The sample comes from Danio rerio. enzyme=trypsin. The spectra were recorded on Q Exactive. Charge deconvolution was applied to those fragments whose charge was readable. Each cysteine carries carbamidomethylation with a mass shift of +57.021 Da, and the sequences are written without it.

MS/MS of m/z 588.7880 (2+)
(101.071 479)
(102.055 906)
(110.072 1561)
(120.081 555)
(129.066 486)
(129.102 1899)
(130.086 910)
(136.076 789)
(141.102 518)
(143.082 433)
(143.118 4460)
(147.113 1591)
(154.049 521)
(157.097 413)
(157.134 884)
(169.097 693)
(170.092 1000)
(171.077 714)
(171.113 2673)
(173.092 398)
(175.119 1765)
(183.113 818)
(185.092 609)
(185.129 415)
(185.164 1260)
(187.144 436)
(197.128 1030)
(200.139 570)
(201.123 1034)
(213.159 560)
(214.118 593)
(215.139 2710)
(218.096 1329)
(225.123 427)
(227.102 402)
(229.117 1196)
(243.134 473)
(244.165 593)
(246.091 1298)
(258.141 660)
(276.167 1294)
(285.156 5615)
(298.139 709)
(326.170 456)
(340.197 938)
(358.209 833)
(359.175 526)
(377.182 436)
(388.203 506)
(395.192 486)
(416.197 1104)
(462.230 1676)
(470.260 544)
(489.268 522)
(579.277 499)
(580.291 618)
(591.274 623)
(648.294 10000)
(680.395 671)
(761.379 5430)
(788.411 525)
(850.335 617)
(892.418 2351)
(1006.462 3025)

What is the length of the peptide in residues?
The peptide is 11 residues long.

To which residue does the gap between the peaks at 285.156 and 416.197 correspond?
The peaks are 131.041 apart, matching methionine (M) with residue mass 131.040.

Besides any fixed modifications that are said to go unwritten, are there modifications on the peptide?
The answer is no.

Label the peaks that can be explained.
175.119 y1 +R; 276.167 y2 +T; 462.230 y4 +GE; 591.274 y5 +E; 648.294 y6 +G; 761.379 y7 +I; 892.418 y8 +M; 1006.462 y9 +N; 171.113 b2 +AV; 285.156 b3 +N; 416.197 b4 +M; 143.118 a2; 388.203 a4; 214.118 internal VN; 218.096 internal NM-CO; 246.091 internal NM; 359.175 internal NMI; 102.055 E immonium

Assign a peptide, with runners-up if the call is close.
1. AVNMIGEGETR (almost certain)

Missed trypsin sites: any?
None present.

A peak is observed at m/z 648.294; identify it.
The peak at m/z 648.294 comes from y6, that is, the last 6 residues (GEGETR), charge 1+.